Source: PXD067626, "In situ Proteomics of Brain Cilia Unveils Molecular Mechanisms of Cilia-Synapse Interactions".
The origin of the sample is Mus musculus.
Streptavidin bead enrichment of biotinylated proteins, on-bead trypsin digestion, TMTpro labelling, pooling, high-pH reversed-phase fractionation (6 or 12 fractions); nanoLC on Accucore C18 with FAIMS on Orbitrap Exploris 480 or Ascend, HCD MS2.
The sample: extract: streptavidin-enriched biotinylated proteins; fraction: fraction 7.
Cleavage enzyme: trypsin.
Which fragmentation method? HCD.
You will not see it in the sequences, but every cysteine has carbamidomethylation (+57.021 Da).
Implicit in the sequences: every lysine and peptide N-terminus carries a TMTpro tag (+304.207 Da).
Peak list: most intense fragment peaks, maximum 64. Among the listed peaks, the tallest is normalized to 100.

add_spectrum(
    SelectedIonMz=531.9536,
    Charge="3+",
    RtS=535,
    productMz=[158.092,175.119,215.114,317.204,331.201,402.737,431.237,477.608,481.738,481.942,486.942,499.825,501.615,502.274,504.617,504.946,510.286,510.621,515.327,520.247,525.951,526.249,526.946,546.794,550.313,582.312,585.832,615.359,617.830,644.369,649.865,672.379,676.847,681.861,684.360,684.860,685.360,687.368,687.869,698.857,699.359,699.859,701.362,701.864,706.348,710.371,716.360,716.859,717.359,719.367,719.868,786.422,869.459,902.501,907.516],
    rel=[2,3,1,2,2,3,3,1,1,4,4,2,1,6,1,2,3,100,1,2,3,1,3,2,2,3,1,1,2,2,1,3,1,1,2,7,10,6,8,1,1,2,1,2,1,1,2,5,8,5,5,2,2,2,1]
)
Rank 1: RAEM(ox)NGLAAQGR
Match confidence: secure
Modified residues: oxidation on M4; Theoretical neutral mass: 1592.8378 Da; Precursor mass error: +0.8 ppm; From protein: Fructose-bisphosphate aldolase C (Aldoc, P05063); Location: 331-342; Taxon: Mus musculus
Annotated peaks:
parent-CH4SO³⁺ 510.62
y5 502.27
parent-H2O³⁺ 525.95
b8²⁺ 582.31
y7 672.38
y4 431.24
y1 175.12
b3²⁺ 331.20
y8 786.42
b9²⁺ 617.83
y1-NH3 158.09
b7²⁺ 546.79
b3-NH3 644.37
b11-NH3²⁺ 701.86
y9-CH4SO 869.46
b10²⁺ 681.86
y2-NH3 215.11
b6-NH3²⁺ 481.74
b11-H2O²⁺ 701.36
b2-NH3 515.33
y6 615.36
b11²⁺ 710.37